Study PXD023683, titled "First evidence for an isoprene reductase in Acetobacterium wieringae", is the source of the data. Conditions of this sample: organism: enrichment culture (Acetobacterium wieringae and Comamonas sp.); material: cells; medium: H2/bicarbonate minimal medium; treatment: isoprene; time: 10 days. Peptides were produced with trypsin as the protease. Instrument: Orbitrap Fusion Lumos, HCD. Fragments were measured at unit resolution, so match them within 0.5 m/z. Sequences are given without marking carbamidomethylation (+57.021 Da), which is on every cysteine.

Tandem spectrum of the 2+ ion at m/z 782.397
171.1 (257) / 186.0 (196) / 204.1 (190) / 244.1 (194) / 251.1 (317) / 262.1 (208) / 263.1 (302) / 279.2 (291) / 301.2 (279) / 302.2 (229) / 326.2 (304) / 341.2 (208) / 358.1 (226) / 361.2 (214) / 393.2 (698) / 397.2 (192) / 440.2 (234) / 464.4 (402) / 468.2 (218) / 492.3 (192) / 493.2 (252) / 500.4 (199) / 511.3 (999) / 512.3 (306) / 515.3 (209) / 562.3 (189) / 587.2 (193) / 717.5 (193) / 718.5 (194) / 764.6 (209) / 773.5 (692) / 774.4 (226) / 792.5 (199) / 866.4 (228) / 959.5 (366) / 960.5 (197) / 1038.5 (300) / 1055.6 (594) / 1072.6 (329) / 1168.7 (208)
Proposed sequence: MFNVLGEPIDGKPF
Probability correct: 0.90
Molecular formula: C73H110N16O20S | Bonds covered: 5 of 13 | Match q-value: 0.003 | Observed mass: 1562.779 Da | Residues the ladder does not order: M1-F2, G6-K12, P13-F14
What each peak is:
171.1 (257) "unassigned" / 186.0 (196) "unassigned" / 204.1 (190) "unassigned" / 244.1 (194) "unassigned" / 251.1 (317) "a2" / 262.1 (208) "b2-NH3" / 263.1 (302) "y2" / 279.2 (291) "b2" / 301.2 (279) "unassigned" / 302.2 (229) "unassigned" / 326.2 (304) "unassigned" / 341.2 (208) "unassigned" / 358.1 (226) "unassigned" / 361.2 (214) "unassigned" / 393.2 (698) "b3" / 397.2 (192) "unassigned" / 440.2 (234) "unassigned" / 464.4 (402) "unassigned" / 468.2 (218) "unassigned" / 492.3 (192) "b4" / 493.2 (252) "unassigned" / 500.4 (199) "unassigned" / 511.3 (999) "unassigned" / 512.3 (306) "unassigned" / 515.3 (209) "unassigned" / 562.3 (189) "unassigned" / 587.2 (193) "b5-H2O" / 717.5 (193) "unassigned" / 718.5 (194) "unassigned" / 764.6 (209) "unassigned" / 773.5 (692) "unassigned" / 774.4 (226) "unassigned" / 792.5 (199) "unassigned" / 866.4 (228) "unassigned" / 959.5 (366) "y9" / 960.5 (197) "y9 M+1" / 1038.5 (300) "unassigned" / 1055.6 (594) "y10-NH3" / 1072.6 (329) "y10" / 1168.7 (208) "unassigned"